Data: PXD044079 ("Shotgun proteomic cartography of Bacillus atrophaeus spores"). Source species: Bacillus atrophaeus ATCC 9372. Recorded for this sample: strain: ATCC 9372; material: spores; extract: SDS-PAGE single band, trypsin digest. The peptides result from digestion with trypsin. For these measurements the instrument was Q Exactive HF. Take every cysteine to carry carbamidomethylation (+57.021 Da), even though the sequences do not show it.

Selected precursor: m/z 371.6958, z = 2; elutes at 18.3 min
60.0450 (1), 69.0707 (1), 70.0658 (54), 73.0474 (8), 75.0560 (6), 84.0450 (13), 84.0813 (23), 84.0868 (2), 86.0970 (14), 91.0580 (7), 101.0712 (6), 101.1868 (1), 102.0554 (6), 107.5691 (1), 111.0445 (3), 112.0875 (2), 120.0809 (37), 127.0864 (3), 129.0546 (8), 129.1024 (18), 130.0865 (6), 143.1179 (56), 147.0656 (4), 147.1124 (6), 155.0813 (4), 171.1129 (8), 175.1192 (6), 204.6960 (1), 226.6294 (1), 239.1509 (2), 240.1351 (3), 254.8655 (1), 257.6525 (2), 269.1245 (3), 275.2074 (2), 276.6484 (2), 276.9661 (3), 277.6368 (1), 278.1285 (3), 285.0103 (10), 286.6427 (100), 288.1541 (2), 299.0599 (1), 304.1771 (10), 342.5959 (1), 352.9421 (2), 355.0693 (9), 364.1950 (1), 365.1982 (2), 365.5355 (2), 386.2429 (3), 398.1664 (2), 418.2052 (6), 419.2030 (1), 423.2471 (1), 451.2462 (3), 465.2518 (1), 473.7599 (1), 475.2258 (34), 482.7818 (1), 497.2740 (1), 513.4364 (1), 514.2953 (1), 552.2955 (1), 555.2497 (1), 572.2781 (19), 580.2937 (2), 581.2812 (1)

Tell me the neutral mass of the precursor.
741.377 Da; that is (m/z − 1.00728) times 2.

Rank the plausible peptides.
GIPGNER, 0.95

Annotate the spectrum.
286.6427 -> y(5) 2+; 143.1179 -> a(2); 70.0658 -> immonium P; 475.2258 -> y(4); 572.2781 -> y(5); 86.0970 -> immonium L/I; 84.0450 -> immonium E-H2O; 171.1129 -> b(2); 102.0554 -> immonium E; 175.1192 -> y(1); 418.2052 -> y(3); 155.0813 -> internal PG; 127.0864 -> internal PG-CO; 278.1285 -> y(5)-NH3 2+; 269.1245 -> internal PGN; 112.0875 -> immonium R-NH3; 398.1664 -> internal PGNE; 555.2497 -> y(5)-NH3; 277.6368 -> y(5)-H2O 2+